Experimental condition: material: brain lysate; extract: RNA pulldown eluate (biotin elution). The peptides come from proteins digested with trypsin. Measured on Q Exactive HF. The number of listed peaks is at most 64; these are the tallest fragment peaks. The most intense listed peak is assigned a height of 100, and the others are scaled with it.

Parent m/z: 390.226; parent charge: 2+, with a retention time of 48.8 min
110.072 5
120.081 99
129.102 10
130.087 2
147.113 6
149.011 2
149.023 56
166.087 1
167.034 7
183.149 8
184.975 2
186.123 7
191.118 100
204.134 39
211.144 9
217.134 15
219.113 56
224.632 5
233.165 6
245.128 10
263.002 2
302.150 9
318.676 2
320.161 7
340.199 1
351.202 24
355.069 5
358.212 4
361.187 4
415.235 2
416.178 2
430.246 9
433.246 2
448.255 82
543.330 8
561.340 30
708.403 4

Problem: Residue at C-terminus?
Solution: K = lysine.

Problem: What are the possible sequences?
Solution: AFLPFGK
Match probability: 0.99

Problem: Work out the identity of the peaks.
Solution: 120.081 -> imm. F; 129.102 -> y1-H2O; 130.087 -> y1-NH3; 147.113 -> y1; 183.149 -> internal-LP-CO; 186.123 -> y2-H2O; 191.118 -> a2; 204.134 -> y2; 211.144 -> internal-LP; 217.134 -> internal-PF-CO; 219.113 -> b2; 224.632 -> y4(2+); 245.128 -> internal-PF; 302.150 -> internal-PFG; 351.202 -> y3; 358.212 -> internal-FLP; 415.235 -> internal-LPFG; 430.246 -> y4-H2O; 448.255 -> y4; 561.340 -> y5; 708.403 -> y6

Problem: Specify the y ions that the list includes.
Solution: y1, y2, y3, y4, y5 and y6.

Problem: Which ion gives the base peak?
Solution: m/z 191.118 represents a2, namely the first 2 residues (AF), charge 1+, minus CO.